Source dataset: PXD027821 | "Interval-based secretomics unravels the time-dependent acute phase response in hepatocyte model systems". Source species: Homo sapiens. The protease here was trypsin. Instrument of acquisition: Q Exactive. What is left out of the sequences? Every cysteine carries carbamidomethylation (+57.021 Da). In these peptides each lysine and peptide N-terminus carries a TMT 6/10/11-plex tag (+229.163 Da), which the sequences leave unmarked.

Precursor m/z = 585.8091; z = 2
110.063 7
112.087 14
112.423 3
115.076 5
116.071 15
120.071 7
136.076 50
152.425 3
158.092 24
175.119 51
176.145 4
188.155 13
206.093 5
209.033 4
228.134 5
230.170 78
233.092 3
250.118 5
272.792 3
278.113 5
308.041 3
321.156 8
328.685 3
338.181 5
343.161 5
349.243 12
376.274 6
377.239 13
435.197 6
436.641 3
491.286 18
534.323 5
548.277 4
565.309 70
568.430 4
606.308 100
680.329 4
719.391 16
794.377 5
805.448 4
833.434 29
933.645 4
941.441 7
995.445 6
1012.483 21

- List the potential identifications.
  FNDLNYR 99%

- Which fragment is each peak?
  - 175.12: y1
- 338.18: y2
- 565.31: y4
- 680.33: y5
- 794.38: y6
- 377.24: b1
- 491.29: b2
- 606.31: b3
- 719.39: b4
- 833.43: b5
- 158.09: y1-NH3
- 321.16: y2-NH3
- 435.20: y3-NH3
- 548.28: y4-NH3
- 349.24: a1
- 228.13: LN internal
- 250.12: NY-CO internal
- 278.11: NY internal
- 343.16: NDL internal
- 112.09: R-NH3 immonium
- 136.08: Y immonium
- 230.17: cleaved tag

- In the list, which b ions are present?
  b1, b2, b3, b4 and b5.

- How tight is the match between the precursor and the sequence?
  The error is +0.4 ppm relative to the theoretical m/z of 585.8089.

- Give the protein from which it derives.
  Beta-mannosidase (MANBA, O00462), residues 65 to 71.

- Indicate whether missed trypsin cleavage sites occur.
  Missed cleavages: none.